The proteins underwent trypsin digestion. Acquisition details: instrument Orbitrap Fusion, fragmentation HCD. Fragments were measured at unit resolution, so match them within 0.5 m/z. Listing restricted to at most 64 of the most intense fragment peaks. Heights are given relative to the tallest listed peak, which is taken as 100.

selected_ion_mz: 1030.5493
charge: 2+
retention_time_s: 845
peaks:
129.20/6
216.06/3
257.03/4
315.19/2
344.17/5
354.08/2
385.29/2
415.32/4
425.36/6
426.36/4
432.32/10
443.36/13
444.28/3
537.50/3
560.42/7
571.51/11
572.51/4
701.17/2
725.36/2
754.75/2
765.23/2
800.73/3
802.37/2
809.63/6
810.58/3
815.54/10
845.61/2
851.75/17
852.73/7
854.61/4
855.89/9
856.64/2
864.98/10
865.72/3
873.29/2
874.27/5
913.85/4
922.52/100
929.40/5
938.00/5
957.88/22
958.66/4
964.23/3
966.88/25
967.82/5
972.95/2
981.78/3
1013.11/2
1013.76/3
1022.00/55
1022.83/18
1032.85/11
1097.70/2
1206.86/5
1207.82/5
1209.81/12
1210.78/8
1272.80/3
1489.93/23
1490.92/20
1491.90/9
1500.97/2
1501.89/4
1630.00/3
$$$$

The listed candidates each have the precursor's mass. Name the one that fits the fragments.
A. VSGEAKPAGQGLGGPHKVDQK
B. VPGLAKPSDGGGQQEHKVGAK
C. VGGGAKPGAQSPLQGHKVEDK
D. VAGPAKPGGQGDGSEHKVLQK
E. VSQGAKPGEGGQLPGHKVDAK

E
Looking at matched b and y ions, we get 6 for A, 3 for B, 2 for C, 2 for D and 17 for E.

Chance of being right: 0.99
Peak assignments:
1022.00  prec-H2O²⁺
1489.93  y15
957.88  b20²⁺
1490.92  y15 M+1
851.75  y8
443.36  b5
1209.81  b13
571.51  b6
432.32  y4
1210.78  b13 M+1
560.42  y5
852.73  y8 M+1
425.36  b5-H2O
809.63  y16²⁺
129.20  y1-H2O
1206.86  y12
1207.82  y12 M+1
854.61  b9
572.51  b6 M+1
444.28  b5 M+1
754.75  y7
725.36  b8
1500.97  b16